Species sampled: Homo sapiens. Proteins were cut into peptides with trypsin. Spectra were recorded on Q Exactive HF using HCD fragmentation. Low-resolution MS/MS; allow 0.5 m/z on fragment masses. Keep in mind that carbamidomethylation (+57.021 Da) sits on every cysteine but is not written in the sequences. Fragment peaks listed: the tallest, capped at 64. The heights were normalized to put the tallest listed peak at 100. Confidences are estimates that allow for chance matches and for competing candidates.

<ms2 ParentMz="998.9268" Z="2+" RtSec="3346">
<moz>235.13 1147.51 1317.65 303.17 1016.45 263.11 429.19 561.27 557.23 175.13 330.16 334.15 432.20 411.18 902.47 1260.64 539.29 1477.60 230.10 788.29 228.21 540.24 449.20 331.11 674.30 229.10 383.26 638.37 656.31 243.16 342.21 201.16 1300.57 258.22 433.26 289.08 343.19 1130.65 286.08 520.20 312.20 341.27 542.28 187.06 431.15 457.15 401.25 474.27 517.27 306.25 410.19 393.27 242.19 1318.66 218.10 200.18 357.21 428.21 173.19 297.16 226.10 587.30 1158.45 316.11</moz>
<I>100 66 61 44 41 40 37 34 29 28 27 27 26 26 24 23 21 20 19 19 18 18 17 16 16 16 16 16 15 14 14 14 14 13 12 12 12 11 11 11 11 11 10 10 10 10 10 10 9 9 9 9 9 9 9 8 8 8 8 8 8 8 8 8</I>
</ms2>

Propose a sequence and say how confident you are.
DFADACGLMNNNIEEQR
ID confidence: almost certain, 99%

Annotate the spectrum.
a2: 235.13
y9: 1147.51
y11: 1317.65
y2: 303.17
y8: 1016.45
b2: 263.11
y4: 561.27
y1: 175.13
b3: 334.15
y3: 432.20
y7: 902.47
y10: 1260.64
y12: 1477.60
y6: 788.29
b4: 449.20
y5: 674.30
y5-H2O: 656.31
y11-NH3: 1300.57
b5: 520.20
b4-H2O: 431.15
a3: 306.25
y11 13C: 1318.66
b3-H2O: 316.11

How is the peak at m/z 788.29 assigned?
m/z 788.29 is labelled y6, which refers to the last 6 residues (NIEEQR), charge 1+.